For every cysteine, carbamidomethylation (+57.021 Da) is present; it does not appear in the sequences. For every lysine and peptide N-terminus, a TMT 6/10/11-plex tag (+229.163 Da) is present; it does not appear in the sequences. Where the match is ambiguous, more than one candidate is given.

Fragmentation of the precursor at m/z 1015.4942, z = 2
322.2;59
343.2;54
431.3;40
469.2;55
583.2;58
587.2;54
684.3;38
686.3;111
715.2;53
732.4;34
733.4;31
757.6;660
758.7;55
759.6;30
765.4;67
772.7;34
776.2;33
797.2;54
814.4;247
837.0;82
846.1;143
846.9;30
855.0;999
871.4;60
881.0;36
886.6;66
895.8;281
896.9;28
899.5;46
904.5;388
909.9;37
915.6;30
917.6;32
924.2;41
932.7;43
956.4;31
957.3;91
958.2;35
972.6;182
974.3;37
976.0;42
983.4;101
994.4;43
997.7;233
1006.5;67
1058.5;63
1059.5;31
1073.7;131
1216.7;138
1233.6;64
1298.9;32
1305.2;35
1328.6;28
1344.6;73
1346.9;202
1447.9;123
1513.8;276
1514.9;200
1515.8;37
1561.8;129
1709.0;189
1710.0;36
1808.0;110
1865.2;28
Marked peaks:
322.2 y3
343.2 b1
469.2 y4
583.2 y5
684.3 y6
686.3 b4
814.4 b5
871.4 b6
957.3 y8
958.2 y8 M+1
972.6 b7
1006.5 precursor-H2O^2
1058.5 y9
1059.5 y9 M+1
1073.7 b8
1216.7 y11 or b9-NH3
1233.6 b9
1328.6 b10-H2O
1344.6 y12
1346.9 b10
1447.9 b11
1561.8 b12
1709.0 b13
1710.0 b13 M+1
1808.0 b14
1865.2 b15
Call: IEDVQGTTCLTNFVGM(+15.99)
Confidence: very strong
PTMs: oxidation on M16
Chemical formula: C83[13C]4H141N20[15N]O30S2
Share of listed intensity explained: 35%
Bond coverage: 13 of 15
Protein match: Small ribosomal subunit protein eS1 (PAPYR_7899, A0ABQ9YMN6)
Location: 89-104
Neutral mass: 2028.974 Da
Termini: one end was not made by the enzyme
Stretches of unproven order: E2-V4

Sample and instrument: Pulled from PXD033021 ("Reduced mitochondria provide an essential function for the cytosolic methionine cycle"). The sample originates from Paratrimastix pyriformis. Sample details: material: cells; tmt channels: differential centrifugation subcellular fractions (LOPIT). The enzyme used for digestion was trypsin. The measurements used Orbitrap Fusion as the mass spectrometer and CID for fragmentation. Low-resolution MS/MS; allow 0.5 m/z on fragment masses.